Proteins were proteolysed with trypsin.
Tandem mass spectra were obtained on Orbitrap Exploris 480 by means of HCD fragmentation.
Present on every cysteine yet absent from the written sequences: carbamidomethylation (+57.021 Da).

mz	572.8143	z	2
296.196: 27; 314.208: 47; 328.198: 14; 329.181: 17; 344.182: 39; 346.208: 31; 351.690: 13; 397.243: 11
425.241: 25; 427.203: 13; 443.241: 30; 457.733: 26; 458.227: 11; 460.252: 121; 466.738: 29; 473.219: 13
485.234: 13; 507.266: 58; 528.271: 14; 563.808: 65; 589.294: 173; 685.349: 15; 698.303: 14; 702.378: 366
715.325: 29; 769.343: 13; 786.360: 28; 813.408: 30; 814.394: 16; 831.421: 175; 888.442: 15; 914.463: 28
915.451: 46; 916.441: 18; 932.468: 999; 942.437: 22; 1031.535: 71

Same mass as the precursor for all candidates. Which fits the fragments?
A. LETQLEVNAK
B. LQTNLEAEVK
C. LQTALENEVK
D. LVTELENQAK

D, LVTELENQAK. Per candidate, the matched b and y ions number 2 for A, 1 for B, 1 for C and 10 for D.

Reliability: very high
Fragment assignments: 296.196 b3-H2O | 314.208 b3 | 328.198 y3-H2O | 329.181 y3-NH3 | 344.182 internal TEL | 346.208 y3 | 351.690 y6++ | 425.241 b4-H2O | 457.733 y8-H2O++ | 458.227 y8-NH3++ | 460.252 y4 | 466.738 y8++ | 485.234 internal LENQ | 507.266 y9-H2O++ | 563.808 parent-H2O++ | 589.294 y5 | 685.349 y6-NH3 | 702.378 y6 | 813.408 y7-H2O | 814.394 y7-NH3 | 831.421 y7 | 914.463 y8-H2O | 915.451 y8-NH3 | 932.468 y8 | 1031.535 y9